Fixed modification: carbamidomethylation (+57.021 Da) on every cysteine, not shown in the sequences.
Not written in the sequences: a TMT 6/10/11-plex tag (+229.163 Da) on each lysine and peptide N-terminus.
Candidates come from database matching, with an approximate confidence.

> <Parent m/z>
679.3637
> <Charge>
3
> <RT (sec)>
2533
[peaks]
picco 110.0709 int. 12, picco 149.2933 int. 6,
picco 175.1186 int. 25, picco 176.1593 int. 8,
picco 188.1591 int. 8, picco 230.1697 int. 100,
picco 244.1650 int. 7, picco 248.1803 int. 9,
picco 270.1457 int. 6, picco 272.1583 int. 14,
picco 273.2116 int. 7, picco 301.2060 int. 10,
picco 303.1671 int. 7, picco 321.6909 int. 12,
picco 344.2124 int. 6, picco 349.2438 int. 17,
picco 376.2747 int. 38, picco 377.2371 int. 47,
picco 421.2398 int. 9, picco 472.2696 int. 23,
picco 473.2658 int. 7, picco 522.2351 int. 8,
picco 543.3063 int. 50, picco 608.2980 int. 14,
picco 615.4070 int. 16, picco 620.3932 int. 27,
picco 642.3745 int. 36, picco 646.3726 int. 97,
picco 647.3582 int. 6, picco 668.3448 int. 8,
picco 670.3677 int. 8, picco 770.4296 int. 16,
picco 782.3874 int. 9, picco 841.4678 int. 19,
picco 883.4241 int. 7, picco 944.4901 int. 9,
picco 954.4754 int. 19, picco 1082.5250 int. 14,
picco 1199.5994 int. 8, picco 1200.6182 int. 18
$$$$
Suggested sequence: NQAVQALQATNHNLER, 99%
Modifications: only the fixed ones
Elemental formula: C82[13C]4H143N28[15N]O28
Monoisotopic mass: 2035.0762 Da
Mass error: -3.4 ppm
Explained intensity: 45%
Backbone bonds with an ion: 12 of 15
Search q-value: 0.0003
Protein: Ubiquitin carboxyl-terminal hydrolase 13 (Usp13, Q5BKP2)
Residues: 739-754
Taxon: Mus musculus
Residues whose order the peaks leave open: H12-E15
Fragment assignments: 230.17 = whole tag; 543.31 = b3; 642.37 = b4; 175.12 = y1; 472.27 = b2; 841.47 = b6; 954.48 = y8; 770.43 = b5; 1082.53 = y9; 110.07 = H immonium; 782.39 = y6; 668.34 = y5; 883.42 = y7; 344.21 = b1

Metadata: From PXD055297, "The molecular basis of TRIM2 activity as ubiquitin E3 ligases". Organisms in this study: Homo sapiens and Mus musculus. Experimental condition: method: TMT isobaric labelling, high pH reversed-phase fractionation, nanoLC-MS/MS DDA; fraction: fraction 10. Digestion was done with trypsin. For these spectra the fragmentation method was HCD.